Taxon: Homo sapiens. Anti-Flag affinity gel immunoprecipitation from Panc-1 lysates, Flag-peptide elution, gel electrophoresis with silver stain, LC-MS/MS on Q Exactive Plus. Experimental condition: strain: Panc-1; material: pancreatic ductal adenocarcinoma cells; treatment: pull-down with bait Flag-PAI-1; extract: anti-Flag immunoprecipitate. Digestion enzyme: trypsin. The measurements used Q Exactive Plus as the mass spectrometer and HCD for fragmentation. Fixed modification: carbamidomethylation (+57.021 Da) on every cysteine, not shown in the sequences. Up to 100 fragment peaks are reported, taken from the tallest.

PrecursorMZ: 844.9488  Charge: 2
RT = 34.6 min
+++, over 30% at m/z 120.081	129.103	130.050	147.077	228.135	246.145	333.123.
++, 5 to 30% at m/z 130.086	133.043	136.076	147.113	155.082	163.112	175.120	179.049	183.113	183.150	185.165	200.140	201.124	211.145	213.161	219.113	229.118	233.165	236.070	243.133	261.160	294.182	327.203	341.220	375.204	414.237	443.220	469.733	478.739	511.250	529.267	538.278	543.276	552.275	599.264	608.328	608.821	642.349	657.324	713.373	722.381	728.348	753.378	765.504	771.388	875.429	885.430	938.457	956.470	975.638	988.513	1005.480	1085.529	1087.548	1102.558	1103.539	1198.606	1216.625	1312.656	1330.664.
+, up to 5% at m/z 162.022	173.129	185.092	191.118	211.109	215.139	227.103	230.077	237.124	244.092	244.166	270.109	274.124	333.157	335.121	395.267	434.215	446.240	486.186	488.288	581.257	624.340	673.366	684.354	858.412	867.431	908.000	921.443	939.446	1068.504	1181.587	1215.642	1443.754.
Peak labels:
147.077,y1
120.081,imm(F)
130.050,y1-NH3
246.145,y2
228.135,y2-H2O
1103.539,b10
956.470,b9
478.739,b9^2+
1330.664,b12
713.373,b13-H2O^2+
201.124,a2
375.204,internal-FLN
327.203,internal-NLV
341.220,y3-H2O
229.118,b2
938.457,b9-H2O
1085.529,b10-H2O
1216.625,b11
722.381,b13^2+
543.276,b10-H2O^2+
185.165,internal-LV-CO
213.161,internal-LV
885.430,b8
511.250,b5-H2O
261.160,internal-FL
552.275,b10^2+
608.821,b11^2+
219.113,internal-AF
443.220,b8^2+
469.733,b9-H2O^2+
771.388,b7
753.378,b7-H2O
529.267,b5
642.349,b6
1312.656,b12-H2O
243.133,internal-LE
233.165,internal-FL-CO
657.324,b12-NH3^2+
414.237,b4
1198.606,b11-H2O
624.340,b6-H2O
939.446,b9-NH3
211.109,b2-H2O
488.288,internal-FLNL
1443.754,b13
333.157,internal-NAF
215.139,internal-LE-CO
244.092,internal-EN
191.118,internal-AF-CO
446.240,internal-NAFL
867.431,b8-H2O
434.215,b8-H2O^2+
Possible peptides: {"EVKGDLENAFLNLVQ": "99%"}
Elemental formula: C75H121N19O25
Theoretical neutral mass: 1687.8781 Da
Precursor mass error: +2.9 ppm
Share of listed intensity explained: 64%
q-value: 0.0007
Measured neutral mass: 1687.883 Da
Cleavage: one end was not made by the enzyme
Residues whose order the peaks leave open: E1-V2, K3-G4